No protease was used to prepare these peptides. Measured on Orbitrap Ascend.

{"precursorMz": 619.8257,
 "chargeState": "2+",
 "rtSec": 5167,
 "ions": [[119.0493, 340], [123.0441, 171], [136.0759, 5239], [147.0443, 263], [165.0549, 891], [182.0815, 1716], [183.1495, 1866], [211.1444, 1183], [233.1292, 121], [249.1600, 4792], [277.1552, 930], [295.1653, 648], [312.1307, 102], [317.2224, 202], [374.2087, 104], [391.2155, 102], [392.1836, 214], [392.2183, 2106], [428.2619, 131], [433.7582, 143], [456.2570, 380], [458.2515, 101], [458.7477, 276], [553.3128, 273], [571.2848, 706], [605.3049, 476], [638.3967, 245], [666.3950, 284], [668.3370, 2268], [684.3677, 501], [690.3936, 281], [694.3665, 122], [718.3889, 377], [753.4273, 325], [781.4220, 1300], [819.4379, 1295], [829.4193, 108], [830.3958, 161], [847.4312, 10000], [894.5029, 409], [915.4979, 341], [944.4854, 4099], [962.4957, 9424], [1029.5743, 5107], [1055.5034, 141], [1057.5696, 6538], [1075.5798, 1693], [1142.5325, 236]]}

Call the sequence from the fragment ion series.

Precursor record: m/z 619.8257 | charge 2+ | neutral mass 1237.637 Da.

y ladder (C-terminus first), start = water + proton (19.018):
y1 182.0815: +163.0637 = Y
y2 295.1653: +113.0838 = L/I
y3 392.2183: +97.0530 = P
y? 962.4957: +570.2774 = residues left unassigned
y? 1075.5798: +113.0841 = L/I
The gap from the last y ion to the whole peptide (MH+) is 163.06, which corresponds to Y

Take a proton (1.007) as the start and read the b series from the N-terminus:
b2 277.1552: +276.1479 = perhaps L/I + Y (order unknown)
b3 392.1836: +115.0284 = D
b5 605.3049: +213.1213 = perhaps G + R, or N + V (order unknown)
b6 718.3889: +113.0840 = L/I
b7 847.4312: +129.0423 = E
b8 944.4854: +97.0542 = P
b9 1057.5696: +113.0842 = L/I
Interval from the last b ion to the full peptide (MH+ less H2O): 163.06 = Y

Result: YLD[213.1213]LEPLY, incomplete where a mass is shown. Leu and Ile weigh the same, so both are written L.

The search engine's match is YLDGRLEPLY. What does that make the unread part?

Gap 213.1213 -> GR (213.123)
The whole peptide comes to 1237.634 Da, against 1237.637 measured.

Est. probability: 99%
Matched peaks: 136.0759 imm(Y); 182.0815 y1; 183.1495 int PL-CO; 211.1444 int PL; 249.1600 a2; 277.1552 b2; 295.1653 y2; 374.2087 y3-H2O; 392.1836 b3; 392.2183 y3; 456.2570 int GRLE; 605.3049 b5; 690.3936 a6; 718.3889 b6; 819.4379 a7; 829.4193 b7-H2O; 847.4312 b7; 944.4854 b8; 962.4957 y8; 1029.5743 a9; 1057.5696 b9; 1075.5798 y9